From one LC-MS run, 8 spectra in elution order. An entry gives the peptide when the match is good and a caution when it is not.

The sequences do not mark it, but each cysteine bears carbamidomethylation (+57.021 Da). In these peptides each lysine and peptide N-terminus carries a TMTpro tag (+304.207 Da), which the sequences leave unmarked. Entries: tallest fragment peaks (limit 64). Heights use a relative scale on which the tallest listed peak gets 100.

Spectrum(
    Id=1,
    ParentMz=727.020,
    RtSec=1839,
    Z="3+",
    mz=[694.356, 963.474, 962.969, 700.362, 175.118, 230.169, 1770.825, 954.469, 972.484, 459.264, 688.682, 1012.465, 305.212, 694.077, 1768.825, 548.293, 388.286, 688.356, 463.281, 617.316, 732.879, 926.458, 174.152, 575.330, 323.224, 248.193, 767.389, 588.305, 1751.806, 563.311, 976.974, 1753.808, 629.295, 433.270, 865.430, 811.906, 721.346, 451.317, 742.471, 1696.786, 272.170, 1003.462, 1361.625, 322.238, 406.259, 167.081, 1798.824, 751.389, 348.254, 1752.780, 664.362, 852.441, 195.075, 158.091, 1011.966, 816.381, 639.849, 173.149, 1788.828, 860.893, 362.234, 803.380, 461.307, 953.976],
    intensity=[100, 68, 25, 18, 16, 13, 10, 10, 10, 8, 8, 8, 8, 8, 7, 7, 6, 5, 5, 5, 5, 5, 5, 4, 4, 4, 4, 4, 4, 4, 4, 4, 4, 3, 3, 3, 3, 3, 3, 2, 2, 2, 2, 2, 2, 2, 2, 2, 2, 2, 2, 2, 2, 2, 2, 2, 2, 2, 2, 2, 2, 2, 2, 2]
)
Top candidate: GADS[+79.9663]GEEKEEGINR - 0.99
Order taken from the database: G5-E6, K8-E9, G11-N13
Fragment matches: y1-NH3 158.091, y1 175.118, cleaved tag 305.212, b1 362.234, b2 433.270, y4 459.264, b3 548.293, y7++ 575.330, y5 588.305, b4-H3PO4 617.316, y8++ 639.849, precursor-H3PO4+++ 694.356, precursor-NH3+++ 721.346, y10++ 732.879, y11-H3PO4++ 767.389, b6-H3PO4 803.380, b10-H3PO4++ 811.906, y11++ 816.381, b10++ 860.893, b13-H3PO4++ 953.976

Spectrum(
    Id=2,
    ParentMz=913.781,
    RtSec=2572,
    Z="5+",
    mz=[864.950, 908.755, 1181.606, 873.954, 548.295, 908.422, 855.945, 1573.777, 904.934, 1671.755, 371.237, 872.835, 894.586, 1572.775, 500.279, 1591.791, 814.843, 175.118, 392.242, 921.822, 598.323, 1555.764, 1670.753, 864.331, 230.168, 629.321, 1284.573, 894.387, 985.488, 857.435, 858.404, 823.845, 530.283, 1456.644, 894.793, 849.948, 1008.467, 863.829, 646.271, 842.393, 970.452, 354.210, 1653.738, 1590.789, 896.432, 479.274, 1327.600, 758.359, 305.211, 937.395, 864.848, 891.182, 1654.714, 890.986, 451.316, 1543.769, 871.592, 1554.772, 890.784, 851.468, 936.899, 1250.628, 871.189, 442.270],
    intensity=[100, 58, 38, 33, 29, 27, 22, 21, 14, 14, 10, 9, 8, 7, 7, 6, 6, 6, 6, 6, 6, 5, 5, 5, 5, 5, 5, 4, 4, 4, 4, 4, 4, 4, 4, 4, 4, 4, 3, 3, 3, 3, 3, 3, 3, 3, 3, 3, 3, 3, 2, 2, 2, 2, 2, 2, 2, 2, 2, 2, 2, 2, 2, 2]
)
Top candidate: HSS[+79.9663]PHQS[+79.9663]EDEEDPRNGPLEEDGERYDEDEEAAK - 0.65; or HS[+79.9663]SPHQS[+79.9663]EDEEDPRNGPLEEDGERYDEDEEAAK - 0.25
Fragment matches for the first candidate: cleaved tag 305.211, b1 442.270, y1 451.316, b3-H3PO4 598.323, y5 851.468, y12++ 858.404, b11++ 864.331, b12-H3PO4++ 872.835, y21+++ 908.422, y21+++ isotope 908.755, b12++ 921.822, y26++ 1670.753

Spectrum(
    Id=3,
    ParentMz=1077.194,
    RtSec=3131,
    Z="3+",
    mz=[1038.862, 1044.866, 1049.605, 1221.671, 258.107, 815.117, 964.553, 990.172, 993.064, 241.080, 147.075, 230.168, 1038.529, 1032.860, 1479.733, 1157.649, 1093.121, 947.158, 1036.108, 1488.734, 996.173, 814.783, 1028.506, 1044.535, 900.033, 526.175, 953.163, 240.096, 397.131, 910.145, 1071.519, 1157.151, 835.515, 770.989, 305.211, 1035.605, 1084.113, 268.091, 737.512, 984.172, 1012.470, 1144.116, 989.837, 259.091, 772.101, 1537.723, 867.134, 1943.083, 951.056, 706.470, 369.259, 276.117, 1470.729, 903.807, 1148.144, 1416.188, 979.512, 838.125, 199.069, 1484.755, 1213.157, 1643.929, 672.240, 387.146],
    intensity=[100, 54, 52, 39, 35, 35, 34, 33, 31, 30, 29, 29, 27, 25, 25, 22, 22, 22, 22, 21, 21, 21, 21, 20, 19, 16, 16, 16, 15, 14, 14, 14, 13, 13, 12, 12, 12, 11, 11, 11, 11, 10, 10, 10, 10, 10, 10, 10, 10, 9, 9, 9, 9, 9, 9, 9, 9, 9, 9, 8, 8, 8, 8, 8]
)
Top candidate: KLEKEEEEGISQESS[+79.9663]EEEQ - 0.50; or KLEKEEEEGISQES[+79.9663]SEEEQ - 0.45
Fragment matches for the first candidate: y1 147.075, y2-H2O 258.107, y2-NH3 259.091, y2 276.117, cleaved tag 305.211, b1++ 369.259, y3-H2O 387.146, b4++ 706.470, b1 737.512, b5++ 770.989, b6++ 835.515, b7++ 900.033, b8++ 964.553, b9++ 993.064, precursor-H3PO4+++ 1044.535, precursor-H3PO4+++ isotope 1044.866, b10++ 1049.605, precursor-NH3+++ 1071.519, b11-H2O++ 1084.113, b11++ 1093.121, b12-H2O++ 1148.144, b12++ 1157.151, b12++ isotope 1157.649, b13-NH3++ 1213.157, b13++ 1221.671

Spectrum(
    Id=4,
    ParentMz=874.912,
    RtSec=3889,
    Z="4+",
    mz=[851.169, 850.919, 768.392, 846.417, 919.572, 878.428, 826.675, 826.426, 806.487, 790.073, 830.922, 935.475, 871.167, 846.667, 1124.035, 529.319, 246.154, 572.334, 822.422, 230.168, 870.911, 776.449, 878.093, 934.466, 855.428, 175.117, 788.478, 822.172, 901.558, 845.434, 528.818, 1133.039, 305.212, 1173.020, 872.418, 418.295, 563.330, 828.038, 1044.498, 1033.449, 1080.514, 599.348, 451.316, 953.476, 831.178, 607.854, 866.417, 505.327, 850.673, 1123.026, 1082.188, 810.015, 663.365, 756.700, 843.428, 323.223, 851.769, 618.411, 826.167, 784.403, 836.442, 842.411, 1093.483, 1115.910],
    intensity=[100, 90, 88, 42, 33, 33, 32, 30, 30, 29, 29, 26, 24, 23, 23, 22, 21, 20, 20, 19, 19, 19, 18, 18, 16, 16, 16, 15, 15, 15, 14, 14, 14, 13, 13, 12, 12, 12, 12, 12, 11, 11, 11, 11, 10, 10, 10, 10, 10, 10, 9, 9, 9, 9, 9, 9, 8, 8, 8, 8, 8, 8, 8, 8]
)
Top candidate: ISLTSLHSASSNTSLSGHRGS[+79.9663]PS[+79.9663]PPQAEAR - 0.15; or ISLTSLHSAS[+79.9663]SNTSLSGHRGSPS[+79.9663]PPQAEAR - 0.15; or ISLTSLHSASS[+79.9663]NTSLSGHRGSPS[+79.9663]PPQAEAR - 0.10; or ISLTSLHSAS[+79.9663]SNTSLSGHRGS[+79.9663]PSPPQAEAR - 0.05
Fragment matches for the first candidate: y1 175.117, y2 246.154, cleaved tag 305.212, b1 418.295, b2 505.327, b7++ 528.818, b8-H2O++ 563.330, b8++ 572.334, b9++ 607.854, b3 618.411, y7 768.392, b5-H2O 788.478, b5 806.487, b6-H2O 901.558, b6 919.572, y9-H3PO4 934.466

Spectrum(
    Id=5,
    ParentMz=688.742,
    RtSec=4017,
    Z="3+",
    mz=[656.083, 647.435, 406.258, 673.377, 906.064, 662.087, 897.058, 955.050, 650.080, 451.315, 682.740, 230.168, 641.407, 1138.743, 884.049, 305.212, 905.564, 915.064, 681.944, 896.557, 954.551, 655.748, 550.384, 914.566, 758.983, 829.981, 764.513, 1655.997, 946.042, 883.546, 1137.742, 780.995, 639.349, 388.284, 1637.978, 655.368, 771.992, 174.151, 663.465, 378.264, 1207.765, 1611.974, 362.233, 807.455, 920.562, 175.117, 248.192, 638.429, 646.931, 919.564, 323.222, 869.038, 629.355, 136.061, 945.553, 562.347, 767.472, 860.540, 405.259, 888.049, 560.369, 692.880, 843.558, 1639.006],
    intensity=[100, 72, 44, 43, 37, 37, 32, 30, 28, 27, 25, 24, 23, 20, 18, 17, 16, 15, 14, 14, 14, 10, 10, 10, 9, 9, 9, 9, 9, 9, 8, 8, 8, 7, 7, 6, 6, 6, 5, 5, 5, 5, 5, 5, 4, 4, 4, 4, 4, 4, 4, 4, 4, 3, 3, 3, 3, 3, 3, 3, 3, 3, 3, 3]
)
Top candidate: TPTS[+79.9663]PKTLVK - 0.99
Order taken from the database: P2-S4, P5-K6
Fragment matches: cleaved tag 305.212, a1 378.264, b1 406.258, y1 451.315, y2 550.384, y6-H2O++ 638.429, y6++ 647.435, precursor-H3PO4+++ 656.083, y3 663.465, b4-H3PO4 673.377, y7-H3PO4++ 681.944, precursor-H2O+++ 682.740, y4 764.513, y9-H3PO4++ 780.995, b9++ 807.455, y9++ 829.981, internal-PKTLV 843.558

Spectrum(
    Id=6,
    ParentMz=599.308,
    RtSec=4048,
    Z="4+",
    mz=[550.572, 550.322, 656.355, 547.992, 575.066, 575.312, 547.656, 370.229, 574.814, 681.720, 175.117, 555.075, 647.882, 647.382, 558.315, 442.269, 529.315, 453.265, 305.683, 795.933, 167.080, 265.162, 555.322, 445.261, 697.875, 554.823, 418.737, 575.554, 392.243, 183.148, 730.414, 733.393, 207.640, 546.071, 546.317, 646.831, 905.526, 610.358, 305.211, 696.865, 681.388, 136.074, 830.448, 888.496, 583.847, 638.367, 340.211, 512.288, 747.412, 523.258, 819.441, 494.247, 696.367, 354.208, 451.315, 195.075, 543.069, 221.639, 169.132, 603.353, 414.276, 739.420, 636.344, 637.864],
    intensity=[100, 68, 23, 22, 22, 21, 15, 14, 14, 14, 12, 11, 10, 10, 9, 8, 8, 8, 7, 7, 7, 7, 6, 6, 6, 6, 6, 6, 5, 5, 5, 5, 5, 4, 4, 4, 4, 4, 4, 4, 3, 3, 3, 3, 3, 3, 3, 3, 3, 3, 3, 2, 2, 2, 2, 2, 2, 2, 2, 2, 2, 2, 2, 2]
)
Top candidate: SPS[+79.9663]PLRGNVVPS[+79.9663]PLPTRR - 0.85
Order taken from the database: P2-V9, P11-S12, P13-L14, P15-R17
Fragment matches: y1 175.117, y4++ 265.162, cleaved tag 305.211, y6++ 370.229, b1 392.243, y8-H3PO4++ 453.265, y4-NH3 512.288, y4 529.315, b3-H3PO4 558.315, precursor-H3PO4++++ 574.814, precursor-H3PO4++++ isotope 575.066, precursor-H3PO4++++ 2nd isotope 575.312, y12-H3PO4++ 637.864, y12-H3PO4++ isotope 638.367, b9++ 646.831, b10-H3PO4++ 647.382, b10-H3PO4++ isotope 647.882, b10++ 696.367, b10++ isotope 696.865, y8-H3PO4 905.526

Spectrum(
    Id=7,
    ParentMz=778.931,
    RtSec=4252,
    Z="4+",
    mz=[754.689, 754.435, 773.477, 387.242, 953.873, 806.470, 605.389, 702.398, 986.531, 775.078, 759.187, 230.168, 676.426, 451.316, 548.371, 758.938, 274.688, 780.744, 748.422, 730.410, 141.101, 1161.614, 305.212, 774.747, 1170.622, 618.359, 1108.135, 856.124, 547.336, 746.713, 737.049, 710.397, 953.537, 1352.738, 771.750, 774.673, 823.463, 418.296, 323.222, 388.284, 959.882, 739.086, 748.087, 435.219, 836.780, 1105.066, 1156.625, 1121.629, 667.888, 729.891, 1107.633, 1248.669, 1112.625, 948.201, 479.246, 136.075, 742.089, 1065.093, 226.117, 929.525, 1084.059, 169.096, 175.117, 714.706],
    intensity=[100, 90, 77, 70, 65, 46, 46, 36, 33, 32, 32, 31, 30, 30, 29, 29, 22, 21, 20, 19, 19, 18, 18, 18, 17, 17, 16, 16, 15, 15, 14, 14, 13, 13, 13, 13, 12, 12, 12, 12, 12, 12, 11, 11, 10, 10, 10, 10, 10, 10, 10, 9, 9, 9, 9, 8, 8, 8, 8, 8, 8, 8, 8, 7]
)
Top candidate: LEPKEES[+79.9663]PTRINGSIPAGPK - 0.99
Order taken from the database: P3-E6, P8-I15
Fragment matches: internal-PA-CO 141.101, internal-PA 169.096, internal-PAG 226.117, y2++ 274.688, cleaved tag 305.212, y5++ 387.242, b1 418.296, y1 451.316, b2 547.336, y2 548.371, y3 605.389, b6++ 667.888, y4 676.426, b7-H3PO4++ 702.398, precursor-H3PO4++++ 754.435, precursor-H3PO4++++ isotope 754.689, y5 773.477, precursor-NH3++++ 774.673, b15+++ 780.744, y13++ 806.470, b17+++ 836.780, y18+++ 856.124, b14-H3PO4++ 1065.093, b14-H2O++ 1105.066, b15-H3PO4++ 1121.629, b15-H2O++ 1161.614, b15++ 1170.622

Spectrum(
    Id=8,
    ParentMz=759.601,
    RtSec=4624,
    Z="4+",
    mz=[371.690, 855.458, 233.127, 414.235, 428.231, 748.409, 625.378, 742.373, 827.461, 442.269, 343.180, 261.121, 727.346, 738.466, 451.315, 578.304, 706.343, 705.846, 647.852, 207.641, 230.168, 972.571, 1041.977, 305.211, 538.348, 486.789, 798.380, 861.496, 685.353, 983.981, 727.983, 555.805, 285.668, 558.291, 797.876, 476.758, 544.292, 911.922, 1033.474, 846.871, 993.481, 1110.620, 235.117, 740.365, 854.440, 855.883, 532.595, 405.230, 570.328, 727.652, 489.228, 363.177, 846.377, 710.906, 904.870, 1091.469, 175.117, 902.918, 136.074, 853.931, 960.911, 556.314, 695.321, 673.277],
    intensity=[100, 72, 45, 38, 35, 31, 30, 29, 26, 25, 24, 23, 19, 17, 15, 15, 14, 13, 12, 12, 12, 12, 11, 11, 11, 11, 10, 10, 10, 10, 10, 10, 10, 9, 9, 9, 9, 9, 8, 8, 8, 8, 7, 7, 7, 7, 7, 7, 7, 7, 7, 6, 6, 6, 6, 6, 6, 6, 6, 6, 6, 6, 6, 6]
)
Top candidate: HQDGLPYIDDS[+79.9663]PSSS[+79.9663]PHLSSK - 0.60; or HQDGLPYIDDS[+79.9663]PSS[+79.9663]SPHLSSK - 0.15; or HQDGLPYIDDS[+79.9663]PS[+79.9663]SSPHLSSK - 0.15
Fragment matches for the first candidate: Imm-Y 136.074, internal-PY-CO 233.127, internal-PH 235.117, internal-PY 261.121, b2++ 285.668, cleaved tag 305.211, b3++ 343.180, b4-NH3++ 363.177, b4++ 371.690, b5++ 428.231, b1 442.269, y1 451.315, b6++ 476.758, y6++ 486.789, internal-PYID 489.228, y2 538.348, b7++ 558.291, b2 570.328, y3 625.378, b3 685.353, y10++ 705.846, y10++ isotope 706.343, y16+++ 727.652, y16+++ isotope 727.983, y4 738.466, b4 742.373, a5 827.461, b5 855.458, y14-H3PO4++ 911.922, y14++ 960.911, y6 972.571, y16-H3PO4++ 1041.977

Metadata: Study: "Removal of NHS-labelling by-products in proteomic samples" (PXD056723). The study's record names Homo sapiens and Bos taurus. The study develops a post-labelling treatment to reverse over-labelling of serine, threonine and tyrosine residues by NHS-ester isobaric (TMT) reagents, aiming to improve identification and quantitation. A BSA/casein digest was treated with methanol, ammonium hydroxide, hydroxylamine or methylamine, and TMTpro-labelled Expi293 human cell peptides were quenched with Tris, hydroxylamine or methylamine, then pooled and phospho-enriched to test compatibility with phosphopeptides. Sample conditions: strain: Expi293; material: cell line tryptic peptides; treatment: pooled quench conditions; extract: phosphopeptide enriched (Zr IMAC); pooled channels: Tris, hydroxylamine, methylamine quench. The protein sample was treated with trypsin for digestion. Spectra were acquired by HCD fragmentation; the instrument was Orbitrap Ascend.